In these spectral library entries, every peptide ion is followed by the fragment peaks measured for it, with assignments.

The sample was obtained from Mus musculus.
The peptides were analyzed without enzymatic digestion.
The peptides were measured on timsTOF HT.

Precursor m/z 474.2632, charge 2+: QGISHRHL
* 465.752;100 (parent-NH3++)
* 649.357;79 (y5+)
* 465.255;45 (parent-H2O++)
* 409.206;33
* 386.208;27 (b4+)
* 562.323;23 (y4+)
* 408.714;21 (b7++)
* 425.261;15 (y3+)
* 478.240;15
* 409.702;14
* 819.463;11 (y7+)
* 400.203;11 (b7-NH3++)
* 269.161;10 (y2+)
* 662.334;10 (b6-NH3+)
* 381.721;9 (y6++)
* 457.241;9
* 456.746;8
* 399.709;8 (b7-H2O++)
* 536.271;7
* 410.235;7 (y7++)
* 607.709;7
* 386.704;6
* 225.098;6 (SH internal)
* 456.249;6
* 426.275;6
* 388.767;6
* 680.348;6
* 269.168;5
* 341.190;5
* 400.768;5
* 307.656;5
* 500.275;5
* 378.187;5
* 340.689;5
* 381.201;5 (SHR internal)
* 353.204;5
* 425.273;5
* 416.186;5
* 466.267;5
* 816.430;5 (b7+)
* 418.223;5
* 679.372;4 (b6+)
* 456.758;4
* 249.143;4
* 819.451;4
* 282.150;4 (b3-NH3+)
* 545.296;4 (y4-NH3+)
* 634.344;4
* 762.443;4 (y6+)
* 295.170;4
* 339.178;4
* 330.692;4
* 604.334;4
* 707.385;4
* 363.195;4
* 817.393;4
* 448.228;4
* 671.360;4
* 762.429;4
* 490.259;4
* 517.272;4
* 632.337;4 (y5-NH3+)
* 689.359;4
* 391.229;4
Probability: 0.99

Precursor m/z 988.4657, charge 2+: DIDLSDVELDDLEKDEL
* 344.146;100 (b3+)
* 431.178;45 (DLSD internal)
* 976.440;44 (y8+)
* 758.351;44 (b7+)
* 457.229;43 (b4+)
* 1219.569;38
* 633.317;37 (y5+)
* 971.335;36
* 660.293;29
* 965.508;28
* 1060.668;28
* 858.398;23 (b15++)
* 1286.519;23
* 923.414;23
* 1170.173;23
* 504.261;21 (y4+)
* 429.244;20
* 1197.951;20
* 859.411;19
* 986.189;19
* 962.329;19
* 972.815;19
* 976.462;19
* 952.747;19
* 1042.406;19
* 967.650;18
* 1030.217;18
* 1089.523;17 (y9+)
* 976.057;17
* 966.379;17
* 327.163;17
* 932.389;17
* 938.269;17
* 954.696;17
* 1122.089;17
* 858.389;17
* 905.978;16
* 715.322;16
* 1192.974;16
* 730.354;16
* 922.921;16 (b16++)
* 984.743;16
* 504.274;15
* 737.350;15
* 1102.783;15
* 984.937;15
* 899.483;15
* 913.906;15 (b16-H2O++)
* 913.932;15
* 243.134;15 (y2-H2O+)
* 983.560;15
* 817.390;14
* 530.252;14
* 645.275;14
* 1087.477;14
* 758.364;14
* 1027.310;14
* 1087.293;14
* 429.230;14
* 917.954;14
* 1047.379;13
* 558.236;13
* 502.247;13
* 727.456;13
Probability: 0.99

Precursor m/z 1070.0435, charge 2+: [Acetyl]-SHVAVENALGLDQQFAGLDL
* 488.275;100 (y5+)
* 963.489;59 (b9+)
* 826.406;43 (b15++)
* 536.284;38 (b5+)
* 635.339;35 (y6+)
* 357.178;34 (LDQ internal)
* 891.442;31 (y8+)
* 437.215;30 (b4+)
* 861.931;29 (b16++)
* 286.139;27 (GLD internal)
* 417.233;26 (y4+)
* 1020.514;25 (b10+)
* 761.363;25 (b7-H2O+)
* 890.439;24 (b17++)
* 753.375;22
* 763.402;22 (y7+)
* 850.415;22 (b8+)
* 850.391;20
* 1134.605;20 (b11+ M+1)
* 1141.907;18
* 504.246;18
* 665.327;17 (b6+)
* 753.888;17
* 1027.546;17
* 1133.608;16 (b11+)
* 362.222;16
* 1056.874;16
* 590.257;15
* 1054.750;15
* 890.925;15
* 1250.960;15
* 956.756;15
* 760.368;15
* 1007.495;15
* 470.262;14 (y5-H2O+)
* 519.216;14
* 941.901;14
* 1004.996;14
* 360.208;13 (y3+)
* 1006.521;13
* 872.992;13
* 1071.816;13
* 991.011;13
* 1071.683;13
* 1121.695;13
* 812.912;12
* 1047.503;12
* 1085.216;12
* 828.423;12
* 1108.560;12
* 977.441;12
* 1192.828;12
* 1060.927;12
* 752.885;12 (b14++)
* 777.066;12
* 826.893;12
* 1057.101;12
* 1105.343;12
* 542.253;12
* 1063.287;12
* 1046.485;12
* 1135.703;12
* 573.233;12
* 544.307;11
Probability: 0.99

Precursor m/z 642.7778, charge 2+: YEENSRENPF
* 1022.415;100 (b8+)
* 992.441;82 (y8+)
* 263.135;45 (y2+)
* 293.112;43 (b2+)
* 863.398;38 (y7+)
* 265.116;25 (a2+)
* 749.359;22 (y6+)
* 511.710;20 (b8++)
* 1005.392;19 (b8-NH3+)
* 1121.481;16 (y9+)
* 634.264;14 (parent-NH3++)
* 422.156;13 (b3+)
* 536.199;13 (b4+)
* 561.247;13 (y9++)
* 574.868;12
* 730.312;11
* 479.204;10
* 994.431;9
* 779.330;9 (b6+)
* 263.143;9
* 670.545;9
* 632.963;8
* 663.330;8
* 667.531;7
* 630.259;7
* 975.415;7 (y8-NH3+)
* 530.236;7
* 484.083;6
* 202.081;6 (NS internal)
* 497.713;6
* 578.686;6
* 551.240;6 (b9-H2O++)
* 348.536;6
* 405.683;6
* 720.424;6
* 496.734;6
* 864.388;6
* 1025.415;6
* 377.184;6 (y3+)
* 543.724;6
* 770.867;6
* 846.372;6 (y7-NH3+)
* 518.721;6
* 975.443;6
* 993.425;6
* 614.114;6
* 908.372;6 (b7+)
* 340.178;5
* 487.169;5
* 504.212;5
* 560.238;5 (b9++)
* 623.323;5
* 672.996;5
* 423.688;5 (y7-NH3++)
* 626.261;5
* 488.236;5
* 636.009;5
* 563.246;5
* 639.240;5
* 364.022;5
* 752.133;5
* 803.425;5
* 826.404;5
* 842.347;5
Probability: 0.99

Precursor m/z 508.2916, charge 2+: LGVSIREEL
* 746.407;100 (y6+)
* 902.494;66 (y8+)
* 845.471;17 (y7+)
* 659.373;16 (y5+)
* 546.293;15 (y4+)
* 884.481;7 (b8+)
* 587.314;5
* 846.492;4
* 499.286;4 (parent-H2O++)
* 661.395;4
* 729.391;4 (y6-NH3+)
* 845.490;3
* 635.322;3
* 661.384;3
* 535.793;2
* 420.238;2
* 259.092;2 (EE internal)
* 626.414;2
* 373.704;2 (y6++)
* 468.786;2
* 716.381;2
* 499.802;2
* 631.342;2
* 633.322;2
* 364.225;2
* 509.928;2
* 869.455;2
* 369.602;2
* 714.381;2
* 1126.525;2
* 373.102;2
* 615.322;2
* 626.400;2 (b6+)
* 424.243;2
* 428.746;2
* 442.294;2
* 490.782;2
* 747.440;2
* 211.143;2
* 448.830;2
* 533.812;2
* 659.248;2
* 619.323;2
* 490.788;2
* 448.807;2
* 748.397;2
* 252.097;2
* 696.378;2
* 428.216;1
* 728.376;1
* 228.085;1
* 357.690;1
* 772.389;1
* 1079.622;1
* 357.217;1 (b4+)
* 473.272;1
* 585.370;1
* 270.183;1 (b3+)
* 299.171;1
* 455.241;1
* 711.365;1
* 628.411;1
* 633.240;1
* 253.165;1
Probability: 0.99